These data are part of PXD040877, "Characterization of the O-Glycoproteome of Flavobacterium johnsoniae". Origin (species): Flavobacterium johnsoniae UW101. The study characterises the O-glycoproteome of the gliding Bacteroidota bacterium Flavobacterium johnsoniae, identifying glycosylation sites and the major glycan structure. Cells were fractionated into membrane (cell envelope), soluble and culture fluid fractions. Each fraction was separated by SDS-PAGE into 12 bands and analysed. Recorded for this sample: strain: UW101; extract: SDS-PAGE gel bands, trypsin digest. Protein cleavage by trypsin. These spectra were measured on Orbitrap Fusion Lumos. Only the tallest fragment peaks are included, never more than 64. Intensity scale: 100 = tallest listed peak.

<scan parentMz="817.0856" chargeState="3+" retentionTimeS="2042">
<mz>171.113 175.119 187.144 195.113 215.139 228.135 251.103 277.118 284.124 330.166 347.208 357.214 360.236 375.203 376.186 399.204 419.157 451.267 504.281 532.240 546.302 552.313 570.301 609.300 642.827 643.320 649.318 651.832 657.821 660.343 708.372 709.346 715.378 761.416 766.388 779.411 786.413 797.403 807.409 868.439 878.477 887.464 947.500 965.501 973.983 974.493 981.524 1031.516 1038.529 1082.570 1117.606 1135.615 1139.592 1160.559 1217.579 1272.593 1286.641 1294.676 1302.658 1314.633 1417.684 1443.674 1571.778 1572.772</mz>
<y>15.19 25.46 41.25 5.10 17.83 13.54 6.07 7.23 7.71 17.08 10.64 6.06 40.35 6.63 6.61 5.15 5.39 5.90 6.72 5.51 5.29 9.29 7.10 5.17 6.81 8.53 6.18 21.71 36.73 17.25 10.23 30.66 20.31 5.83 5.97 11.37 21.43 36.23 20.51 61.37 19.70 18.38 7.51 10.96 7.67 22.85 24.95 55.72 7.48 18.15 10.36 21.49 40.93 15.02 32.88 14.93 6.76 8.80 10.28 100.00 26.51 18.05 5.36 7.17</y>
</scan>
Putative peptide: AVGFKFEVKEPGEGSTAYTYIR (confidence 0.99)
Chemical formula: C113H169N27O34; Monoisotopic mass: 2448.2325 Da; Mass error: +1.0 ppm; Bond coverage: 18 of 21; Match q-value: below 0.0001; Source protein: Uncharacterized protein (Fjoh_5040, A5F9T6); Species: Flavobacterium johnsoniae; Residues whose order the peaks leave open: A1-V2, F6-E7, Y20-I21
Peak assignments:
171.113: b2
175.119: y1
228.135: b3
277.118: FE internal
284.124: EPG internal
347.208: a4
357.214: EVK internal
375.203: b4
376.186: FEV internal
451.267: y3
504.281: KFEV internal
552.313: y4
609.300: y11^2+
657.821: y12^2+
715.378: y5
779.411: b7
786.413: y6
878.477: b8
887.464: y7
973.983: y17^2+
974.493: y8
1031.516: y9
1117.606: b10-H2O
1135.615: b10
1160.559: y10
1217.579: y11
1314.633: y12
1443.674: y13
1571.778: y14
1572.772: y14 13C